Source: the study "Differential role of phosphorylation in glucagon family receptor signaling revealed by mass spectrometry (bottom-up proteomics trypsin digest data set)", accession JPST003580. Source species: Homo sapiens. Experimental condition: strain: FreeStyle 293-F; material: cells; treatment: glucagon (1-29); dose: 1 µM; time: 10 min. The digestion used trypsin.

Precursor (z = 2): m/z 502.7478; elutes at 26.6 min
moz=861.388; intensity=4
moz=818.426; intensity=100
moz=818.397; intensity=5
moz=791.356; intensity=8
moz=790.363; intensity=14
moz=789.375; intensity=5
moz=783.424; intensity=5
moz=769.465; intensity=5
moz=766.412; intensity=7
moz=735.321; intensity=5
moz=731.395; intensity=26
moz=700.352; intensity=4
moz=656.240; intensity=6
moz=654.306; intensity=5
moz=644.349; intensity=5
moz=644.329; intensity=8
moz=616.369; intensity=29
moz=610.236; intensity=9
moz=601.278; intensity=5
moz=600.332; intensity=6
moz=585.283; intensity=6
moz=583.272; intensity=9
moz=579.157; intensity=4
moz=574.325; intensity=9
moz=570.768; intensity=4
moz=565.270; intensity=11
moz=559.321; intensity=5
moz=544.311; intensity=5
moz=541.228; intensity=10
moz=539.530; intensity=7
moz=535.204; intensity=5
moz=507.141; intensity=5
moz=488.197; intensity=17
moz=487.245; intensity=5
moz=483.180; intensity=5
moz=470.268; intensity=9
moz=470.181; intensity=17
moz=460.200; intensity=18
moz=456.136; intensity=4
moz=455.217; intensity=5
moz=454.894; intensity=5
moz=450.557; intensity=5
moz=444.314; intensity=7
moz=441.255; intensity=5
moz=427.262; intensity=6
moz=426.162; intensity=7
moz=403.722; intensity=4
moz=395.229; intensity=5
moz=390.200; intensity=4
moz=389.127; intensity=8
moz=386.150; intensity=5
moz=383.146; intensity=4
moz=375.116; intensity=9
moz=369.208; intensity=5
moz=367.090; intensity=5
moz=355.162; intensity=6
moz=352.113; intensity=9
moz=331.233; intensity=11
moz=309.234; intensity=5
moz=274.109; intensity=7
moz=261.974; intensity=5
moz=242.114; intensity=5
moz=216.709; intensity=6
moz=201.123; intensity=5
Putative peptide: DASDDGILAK
Est. probability: 0.99
Modifications: none
Theoretical neutral mass: 1003.4822 Da
Mass error: -1.2 ppm
Matched intensity: 35%
Cleavages seen: 5 of 9
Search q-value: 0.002
Protein match: Pyruvate dehydrogenase protein X component, mitochondrial (PDHX, O00330)
Location: 103-112
Termini: one end was not made by the enzyme
Residues the ladder does not order: D1-A2, D5-G6, L8-K10
Fragment matches:
201.123 y2-NH3
331.233 y3
375.116 internal SDDG
389.127 b4
444.314 y4
616.369 y6
656.240 b7-H2O
731.395 y7
818.426 y8